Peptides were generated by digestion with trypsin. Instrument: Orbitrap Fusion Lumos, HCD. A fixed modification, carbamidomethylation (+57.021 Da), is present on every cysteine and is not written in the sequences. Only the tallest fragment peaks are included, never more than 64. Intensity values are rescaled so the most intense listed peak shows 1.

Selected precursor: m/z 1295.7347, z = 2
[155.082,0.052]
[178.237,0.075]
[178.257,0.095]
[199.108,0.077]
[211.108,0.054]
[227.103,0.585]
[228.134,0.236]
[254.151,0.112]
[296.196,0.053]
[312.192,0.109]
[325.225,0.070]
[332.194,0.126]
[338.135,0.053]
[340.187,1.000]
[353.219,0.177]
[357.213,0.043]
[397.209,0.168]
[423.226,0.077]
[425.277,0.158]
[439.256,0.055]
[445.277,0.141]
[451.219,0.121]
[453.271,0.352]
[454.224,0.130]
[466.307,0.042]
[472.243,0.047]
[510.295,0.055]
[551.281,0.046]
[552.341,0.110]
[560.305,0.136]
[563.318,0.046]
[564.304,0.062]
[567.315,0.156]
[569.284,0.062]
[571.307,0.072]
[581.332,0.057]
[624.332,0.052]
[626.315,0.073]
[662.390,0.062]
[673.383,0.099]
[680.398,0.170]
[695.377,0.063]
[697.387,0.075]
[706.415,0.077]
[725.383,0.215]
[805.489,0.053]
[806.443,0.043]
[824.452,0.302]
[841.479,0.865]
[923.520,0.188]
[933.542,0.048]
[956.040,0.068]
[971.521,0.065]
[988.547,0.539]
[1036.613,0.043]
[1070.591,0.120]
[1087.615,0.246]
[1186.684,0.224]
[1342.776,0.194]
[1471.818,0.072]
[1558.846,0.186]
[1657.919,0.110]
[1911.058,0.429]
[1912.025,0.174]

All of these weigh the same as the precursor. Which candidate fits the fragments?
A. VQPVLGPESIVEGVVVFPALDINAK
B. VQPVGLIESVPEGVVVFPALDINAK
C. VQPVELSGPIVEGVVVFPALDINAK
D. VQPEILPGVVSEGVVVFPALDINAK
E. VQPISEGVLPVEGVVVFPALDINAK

VQPEILPGVVSEGVVVFPALDINAK, option D.

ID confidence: secure, 99%
Interpreted peaks: {"155.082": "internal-PG", "199.108": "internal-PE-CO", "211.108": "b2-NH3", "227.103": "internal-PE", "228.134": "b2", "254.151": "internal-PGV", "332.194": "y3", "340.187": "internal-PEI", "353.219": "internal-PGVV", "397.209": "internal-PALD", "445.277": "y4", "453.271": "internal-PEIL", "510.295": "internal-PALDI", "560.305": "y5", "567.315": "b5", "624.332": "internal-PALDIN", "662.390": "b6-H2O", "673.383": "y6", "680.398": "b6", "824.452": "y8-NH3", "841.479": "y8", "933.542": "b9", "956.040": "y19(2+)", "971.521": "y9-NH3", "988.547": "y9", "1070.591": "y10-NH3", "1087.615": "y10", "1186.684": "y11", "1342.776": "y13", "1471.818": "y14", "1558.846": "y15", "1657.919": "y16", "1911.058": "y19"}